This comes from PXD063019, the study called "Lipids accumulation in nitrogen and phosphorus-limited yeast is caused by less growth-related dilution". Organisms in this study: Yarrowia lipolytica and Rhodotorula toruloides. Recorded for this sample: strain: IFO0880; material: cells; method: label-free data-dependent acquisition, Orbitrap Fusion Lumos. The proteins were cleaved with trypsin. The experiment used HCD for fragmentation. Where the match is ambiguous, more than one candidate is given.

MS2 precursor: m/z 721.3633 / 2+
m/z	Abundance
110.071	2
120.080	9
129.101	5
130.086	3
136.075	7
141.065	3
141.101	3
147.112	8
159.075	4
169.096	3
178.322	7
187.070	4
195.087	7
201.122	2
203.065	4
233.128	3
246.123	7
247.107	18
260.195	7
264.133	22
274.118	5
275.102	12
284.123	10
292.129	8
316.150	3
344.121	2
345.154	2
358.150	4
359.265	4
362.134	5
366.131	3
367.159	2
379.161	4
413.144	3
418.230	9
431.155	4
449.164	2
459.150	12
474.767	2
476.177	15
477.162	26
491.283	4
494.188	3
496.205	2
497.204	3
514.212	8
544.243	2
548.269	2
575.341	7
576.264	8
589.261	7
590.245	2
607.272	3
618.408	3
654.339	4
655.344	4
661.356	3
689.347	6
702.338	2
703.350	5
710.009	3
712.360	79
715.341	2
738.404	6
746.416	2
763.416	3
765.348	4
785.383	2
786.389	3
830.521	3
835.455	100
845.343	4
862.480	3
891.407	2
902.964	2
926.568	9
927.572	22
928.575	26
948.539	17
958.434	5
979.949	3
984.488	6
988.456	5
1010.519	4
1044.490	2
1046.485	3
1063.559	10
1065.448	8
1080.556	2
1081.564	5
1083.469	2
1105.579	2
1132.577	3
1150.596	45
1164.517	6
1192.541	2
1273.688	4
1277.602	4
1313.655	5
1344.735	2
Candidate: QYSDLPYSEVLK, 0.99
Formula: C66H100N14O22; Backbone bonds with an ion: 10 of 11; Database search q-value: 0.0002; Precursor neutral mass: 1440.712 Da
Interpreted peaks:
147.112,y1 +K
260.195,y2 +L
359.265,y3 +V
575.341,y5 +SE
738.404,y6 +Y
835.455,y7 +P
418.230,y7(2+)
948.539,y8 +L
1063.559,y9 +D
1150.596,y10 +S
1313.655,y11 +Y
292.129,b2 +QY
379.161,b3 +S
494.188,b4 +D
607.272,b5 +L
1083.469,b9
129.101,y1-H2O
130.086,y1-NH3
1132.577,y10-H2O
274.118,b2-H2O
275.102,b2-NH3
362.134,b3-NH3
476.177,b4-H2O
477.162,b4-NH3
589.261,b5-H2O
590.245,b5-NH3
1065.448,b9-H2O
1164.517,b10-H2O
1277.602,b11-H2O
264.133,a2
712.360,precursor-H2O(2+)
203.065,internal-SD
316.150,internal-SDL
366.131,internal-YSD
576.264,internal-PYSEV
689.347,internal-PYSEVL
136.075,imm Y